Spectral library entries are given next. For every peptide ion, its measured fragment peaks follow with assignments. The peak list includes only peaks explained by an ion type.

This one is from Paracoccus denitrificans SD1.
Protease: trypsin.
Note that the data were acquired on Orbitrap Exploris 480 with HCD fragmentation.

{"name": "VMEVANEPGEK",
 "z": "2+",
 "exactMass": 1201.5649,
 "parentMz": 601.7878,
 "mass": [84.0813, 104.0535, 129.1024, 147.1130, 187.0712, 203.1213, 231.1165, 261.0899, 360.1586, 430.2298, 541.2639, 673.3151, 744.3477, 972.4661],
 "i": [8, 8, 21, 8, 7, 100, 46, 22, 25, 56, 5, 10, 36, 41],
 "assignment": ["immonium K-NH3", "immonium M", "y1-H2O", "y1", "int(GE)", "a2", "b2", "int(ME)", "b3", "y4", "y5-H2O", "y6", "y7", "y9"]}
Estimated confidence: 99%

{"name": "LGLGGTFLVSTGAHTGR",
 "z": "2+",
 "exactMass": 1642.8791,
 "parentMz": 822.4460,
 "mass": [120.0804, 171.1133, 175.1188, 228.1335, 232.1407, 285.1542, 333.1879, 341.2174, 470.2465, 471.2910, 481.2760, 499.2832, 541.2814, 598.3043, 618.3572, 623.8228, 628.3445, 646.3577, 652.3422, 680.8527, 699.3497, 728.3907, 737.3954, 741.4354, 756.8916, 759.4344, 765.9086, 768.3719, 786.3841, 813.4416, 840.4969, 858.5000, 885.4531, 998.5375, 1145.6049, 1246.6537, 1303.6786, 1360.7018],
 "i": [6, 9, 7, 6, 9, 5, 14, 4, 12, 4, 11, 4, 5, 26, 7, 4, 21, 10, 4, 12, 21, 5, 9, 8, 5, 6, 7, 4, 100, 30, 7, 5, 90, 57, 46, 17, 16, 21],
 "assignment": ["immonium F", "b2", "y1", "int(GLG)", "y2", "int(GLGG)", "y3", "b4", "y4", "a6", "b6-H2O", "b6", "y5", "y6", "a7", "y12++", "b7-H2O", "b7", "y13++", "y14++", "y7", "y15-H2O++", "y15++", "b8-H2O", "y16-H2O++", "b8", "y16++", "y8-H2O", "y8", "precursor-H2O++", "b9-H2O", "b9", "y9", "y10", "y11", "y12", "y13", "y14"]}
Estimated confidence: 99%

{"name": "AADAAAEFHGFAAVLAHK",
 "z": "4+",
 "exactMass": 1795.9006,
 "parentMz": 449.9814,
 "mass": [129.1020, 130.0860, 143.0815, 147.1126, 159.0764, 187.0713, 201.0869, 209.1039, 240.0978, 258.1084, 266.1612, 272.1237, 284.1703, 285.1338, 311.1341, 322.1858, 329.1452, 355.2078, 468.2925, 485.2123, 525.7956, 567.3600, 599.3295, 638.3992, 654.8444, 655.3470, 663.8512, 690.8630, 699.3699, 709.4324, 725.8764, 734.8879, 770.4086, 856.5040, 913.5240, 1050.5790],
 "i": [10, 7, 67, 10, 100, 74, 4, 13, 4, 48, 17, 4, 31, 8, 3, 3, 8, 22, 32, 4, 28, 13, 15, 13, 7, 9, 11, 4, 51, 12, 3, 49, 7, 9, 37, 12],
 "assignment": ["y1-H2O", "y1-NH3", "b2", "y1", "int(AD-CO)", "int(AD)", "int(AE)", "int(AH)", "b3-H2O", "b3", "y2-H2O", "int(AAE)", "y2", "int(FH)", "b4-H2O", "int(LAH)", "b4", "y3", "y4", "int(AEFH)", "y10++", "y5", "y11++", "y6", "y12-H2O++", "y12-H2O++ M+1", "y12++", "y13-NH3++", "y13++", "y7", "y14-H2O++", "y14++", "y15++", "y8", "y9", "y10"]}
Estimated confidence: 99%

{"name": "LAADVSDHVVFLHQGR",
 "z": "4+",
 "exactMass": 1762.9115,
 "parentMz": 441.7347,
 "mass": [143.0815, 157.1335, 159.0763, 175.1189, 185.1284, 187.0715, 187.1076, 232.1400, 237.1349, 249.1332, 253.0921, 258.1083, 322.1126, 340.1251, 360.1989, 432.2275, 439.1931, 465.2501, 497.2576, 503.5913, 503.9252, 527.2712, 527.6046, 546.8060, 604.3218, 610.3421, 638.8285, 647.8354, 697.3731, 754.8829, 757.4091, 856.4773, 955.5473],
 "i": [40, 100, 20, 22, 51, 23, 43, 19, 17, 30, 14, 36, 12, 35, 54, 20, 33, 28, 79, 19, 20, 24, 26, 47, 18, 39, 12, 74, 31, 67, 78, 97, 43],
 "assignment": ["int(AA)", "a2", "int(AD-CO)", "y1", "b2", "int(AD)", "int(VS)", "y2", "int(HV)", "y4++", "int(DH)", "int(AAD)", "int(SDH-H2O)", "int(SDH)", "y3", "y11+++", "int(VSDH)", "y12+++", "y4", "y13+++", "y13+++ M+1", "y14+++", "y14+++ M+1", "y9++", "y10++", "y5", "y11-H2O++", "y11++", "y12++", "y13++", "y6", "y7", "y8"]}
Estimated confidence: 99%

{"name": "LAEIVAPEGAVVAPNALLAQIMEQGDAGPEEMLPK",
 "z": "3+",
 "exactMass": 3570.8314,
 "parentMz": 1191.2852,
 "mass": [283.1396, 313.1873, 314.1704, 355.1602, 356.1431, 357.2492, 396.2249, 399.2606, 413.2390, 427.2549, 454.2287, 488.2903, 509.3093, 526.3250, 553.2950, 569.3636, 580.3454, 597.3607, 617.3325, 843.4300, 900.4513, 951.5151, 971.4858, 1050.5826, 1086.5171, 1143.5341, 1149.6514, 1220.6909, 1254.5715, 1271.5927, 1400.6328, 1531.6754, 1644.7605, 1772.8282, 1843.8531, 1956.9408, 2352.1719],
 "i": [26, 15, 69, 13, 13, 48, 17, 15, 37, 43, 26, 20, 13, 49, 30, 17, 25, 95, 17, 42, 100, 36, 62, 40, 29, 95, 41, 51, 23, 37, 51, 82, 31, 20, 25, 12, 16],
 "assignment": ["int(APN)", "int(LAQ)", "b3", "int(APEG)", "int(PEE)", "y3", "int(PNAL)", "a4", "int(AEIV)", "b4", "int(PEGAV)", "y4", "int(PNALL)", "b5", "int(PEGAVV)", "a6", "int(PNALLA)", "b6", "y5", "y7", "y8", "b10", "y9", "b11", "y10", "y11", "b12", "b13", "y12-NH3", "y12", "y13", "y14", "y15", "y16", "y17", "y18", "y22"]}
Estimated confidence: 99%

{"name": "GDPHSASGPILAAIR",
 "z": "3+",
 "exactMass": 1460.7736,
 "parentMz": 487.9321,
 "mass": [110.0716, 115.0868, 127.0865, 143.0816, 155.0814, 157.1333, 158.0924, 175.1188, 183.1490, 185.1283, 211.1436, 235.1189, 256.1665, 270.1087, 271.1759, 288.2024, 355.1479, 359.2399, 393.1871, 394.6699, 403.6745, 430.2768, 480.2224, 537.2411, 543.3611, 565.2335, 652.2658, 656.4441, 691.2783, 709.2888, 891.4317, 919.4257],
 "i": [8, 13, 4, 4, 8, 9, 5, 31, 13, 8, 5, 10, 5, 4, 9, 8, 5, 31, 4, 16, 24, 100, 4, 16, 94, 4, 5, 22, 16, 39, 5, 19],
 "assignment": ["immonium H", "int(AA-CO)", "int(GP-CO)", "int(AA)", "int(GP)", "int(LA-CO)", "y1-NH3", "y1", "int(PI-CO)", "int(LA)", "int(PI)", "int(PH)", "int(LAA)", "b3", "y2-NH3", "y2", "b8++", "y3", "int(PHSA)", "b9-H2O++", "b9++", "y4", "int(PHSAS)", "a6", "y5", "b6", "b7", "y6", "b8-H2O", "b8", "a10", "b10"]}
Estimated confidence: 99%